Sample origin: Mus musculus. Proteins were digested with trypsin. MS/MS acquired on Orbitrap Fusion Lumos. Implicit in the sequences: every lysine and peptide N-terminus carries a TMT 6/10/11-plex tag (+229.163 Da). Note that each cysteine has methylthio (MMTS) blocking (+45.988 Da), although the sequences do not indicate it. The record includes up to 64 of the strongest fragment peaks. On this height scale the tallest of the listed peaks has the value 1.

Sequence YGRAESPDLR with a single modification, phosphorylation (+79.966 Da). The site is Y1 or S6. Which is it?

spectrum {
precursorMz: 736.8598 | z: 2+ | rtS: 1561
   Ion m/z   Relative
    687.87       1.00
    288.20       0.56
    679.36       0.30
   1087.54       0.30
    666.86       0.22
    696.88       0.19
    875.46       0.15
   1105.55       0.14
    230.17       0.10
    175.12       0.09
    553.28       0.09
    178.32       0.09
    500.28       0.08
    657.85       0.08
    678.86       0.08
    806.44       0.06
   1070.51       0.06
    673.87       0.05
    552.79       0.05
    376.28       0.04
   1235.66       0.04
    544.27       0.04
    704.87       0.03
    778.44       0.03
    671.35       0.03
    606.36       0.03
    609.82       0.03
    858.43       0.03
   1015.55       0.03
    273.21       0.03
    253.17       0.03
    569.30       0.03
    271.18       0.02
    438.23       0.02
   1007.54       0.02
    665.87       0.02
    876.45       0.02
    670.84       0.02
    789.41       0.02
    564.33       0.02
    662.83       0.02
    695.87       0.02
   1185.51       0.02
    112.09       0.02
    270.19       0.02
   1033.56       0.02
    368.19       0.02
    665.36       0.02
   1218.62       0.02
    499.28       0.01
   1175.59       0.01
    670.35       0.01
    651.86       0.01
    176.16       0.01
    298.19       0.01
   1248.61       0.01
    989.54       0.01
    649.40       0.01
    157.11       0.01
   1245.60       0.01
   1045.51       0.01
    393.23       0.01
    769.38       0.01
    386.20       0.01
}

The site is S6, and the peptide is written YGRAES[+79.9663]PDLR. A modification at S6 accounts for b1 at 393.23, b3 at 606.36 and b5 at 806.44, whereas one at Y1 does not.

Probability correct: 0.99
Fragment annotation: 687.87: p-H3PO4++ | 288.20: y2 | 1087.54: b8-H3PO4 | 875.46: b6-H3PO4 | 230.17: intact tag | 175.12: y1 | 500.28: y4 | 806.44: b5 | 544.27: b8-H3PO4++ | 778.44: a5 | 606.36: b3 | 569.30: y5-H3PO4 | 271.18: y2-NH3 | 438.23: b6-H3PO4++ | 789.41: b5-NH3 | 1185.51: b8 | 112.09: imm(R-NH3) | 270.19: y2-H2O | 157.11: y1-H2O | 393.23: b1 | 769.38: y7-H3PO4 | 386.20: y3-NH3